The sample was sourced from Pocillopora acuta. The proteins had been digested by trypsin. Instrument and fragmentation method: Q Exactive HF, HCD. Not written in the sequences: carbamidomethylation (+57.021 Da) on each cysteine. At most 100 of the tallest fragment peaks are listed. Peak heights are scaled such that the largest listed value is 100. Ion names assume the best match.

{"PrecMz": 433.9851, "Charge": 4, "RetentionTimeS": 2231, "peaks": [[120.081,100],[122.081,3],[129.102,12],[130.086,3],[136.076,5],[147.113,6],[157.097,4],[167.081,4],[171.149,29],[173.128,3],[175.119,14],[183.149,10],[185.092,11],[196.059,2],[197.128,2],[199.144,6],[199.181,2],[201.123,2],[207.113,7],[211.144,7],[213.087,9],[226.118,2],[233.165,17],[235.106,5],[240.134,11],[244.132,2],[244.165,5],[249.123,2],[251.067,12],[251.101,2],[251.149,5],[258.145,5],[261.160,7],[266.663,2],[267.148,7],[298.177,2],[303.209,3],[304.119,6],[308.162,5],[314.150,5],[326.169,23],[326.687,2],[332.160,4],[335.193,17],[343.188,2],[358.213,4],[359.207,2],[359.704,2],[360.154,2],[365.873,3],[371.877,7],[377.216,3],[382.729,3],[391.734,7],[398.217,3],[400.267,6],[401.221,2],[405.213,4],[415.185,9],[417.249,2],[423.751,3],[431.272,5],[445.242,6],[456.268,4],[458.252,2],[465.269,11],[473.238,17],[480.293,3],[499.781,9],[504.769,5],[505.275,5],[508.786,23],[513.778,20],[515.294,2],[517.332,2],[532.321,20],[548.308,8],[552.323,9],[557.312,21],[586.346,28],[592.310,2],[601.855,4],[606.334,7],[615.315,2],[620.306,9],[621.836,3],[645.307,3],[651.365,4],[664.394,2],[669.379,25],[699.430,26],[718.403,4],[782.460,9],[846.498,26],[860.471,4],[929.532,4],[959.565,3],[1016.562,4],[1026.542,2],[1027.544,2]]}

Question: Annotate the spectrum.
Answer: {"120.081": "imm. F", "175.119": "y1", "183.149": "internal PI-CO", "185.092": "a2", "207.113": "internal SF-CO", "211.144": "internal PI", "213.087": "b2", "233.165": "internal IF-CO", "235.106": "internal SF", "251.149": "internal IH", "261.160": "internal IF", "266.663": "y4^2+", "298.177": "a3", "308.162": "b3-H2O", "314.150": "internal FPS-H2O", "326.169": "b3", "332.160": "internal FPS", "335.193": "y5^2+", "358.213": "internal PIF", "371.877": "y9^3+", "382.729": "y6-H2O^2+", "391.734": "y6^2+", "398.217": "internal FIH", "431.272": "y3", "445.242": "a4", "456.268": "y7-H2O^2+", "465.269": "y7^2+", "473.238": "b4", "499.781": "y8-H2O^2+", "508.786": "y8^2+", "515.294": "y4-NH3", "532.321": "y4", "548.308": "y9-H2O^2+", "557.312": "y9^2+", "592.310": "a5", "620.306": "b5", "621.836": "y10-H2O^2+", "651.365": "y5-H2O", "669.379": "y5", "782.460": "y6", "929.532": "y7", "1016.562": "y8"}

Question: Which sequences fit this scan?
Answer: {"DPIFFPSFIHTQKR": 0.99}
Likely also present: VVGSLFLWRPK [z=3] - y1 147.113, b2 199.144, y2 244.165, y3 400.267, y4 586.346, y5 699.430, y6 846.498